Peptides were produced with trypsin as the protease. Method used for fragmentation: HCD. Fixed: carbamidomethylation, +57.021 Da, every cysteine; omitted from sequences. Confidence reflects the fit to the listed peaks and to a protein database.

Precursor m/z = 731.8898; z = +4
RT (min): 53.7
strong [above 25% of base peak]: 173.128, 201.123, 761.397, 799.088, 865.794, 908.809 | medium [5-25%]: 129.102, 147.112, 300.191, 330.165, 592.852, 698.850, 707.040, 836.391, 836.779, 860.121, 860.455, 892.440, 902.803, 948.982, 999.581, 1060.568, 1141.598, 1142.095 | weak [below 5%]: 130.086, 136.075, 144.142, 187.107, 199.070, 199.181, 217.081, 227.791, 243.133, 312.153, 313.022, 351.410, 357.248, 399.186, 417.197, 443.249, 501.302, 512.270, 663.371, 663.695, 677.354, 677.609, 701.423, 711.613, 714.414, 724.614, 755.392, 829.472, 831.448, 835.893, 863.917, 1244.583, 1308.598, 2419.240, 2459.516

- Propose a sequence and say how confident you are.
  SLESLIYMSTRTDKDGKGIQSLGSPIK (prob. 99%)

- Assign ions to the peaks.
  173.13	a2
908.81	y25(3+)
799.09	y22(3+)
201.12	b2
865.79	y24(3+)
761.40	y21(3+)
836.78	y23(3+)
999.58	y10
330.17	b3
1142.10	y21(2+)+i
129.10	y1-H2O
592.85	y12(2+)
707.04	y20(3+)
1141.60	y21(2+)
147.11	y1
399.19	b4-H2O
829.47	y8
312.15	b3-H2O
512.27	b5-H2O
357.25	y3
701.42	y7
501.30	y5
417.20	b4
199.07	internal-ES-H2O
130.09	y1-NH3
714.41	y14(2+)
663.37	y19(3+)
443.25	internal-LESL
243.13	internal-LE
136.08	immonium Y
217.08	internal-ES

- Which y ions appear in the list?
  y1, y3, y5, y7, y8, y10, y12, y14, y19, y20, y21, y22, y23, y24 and y25.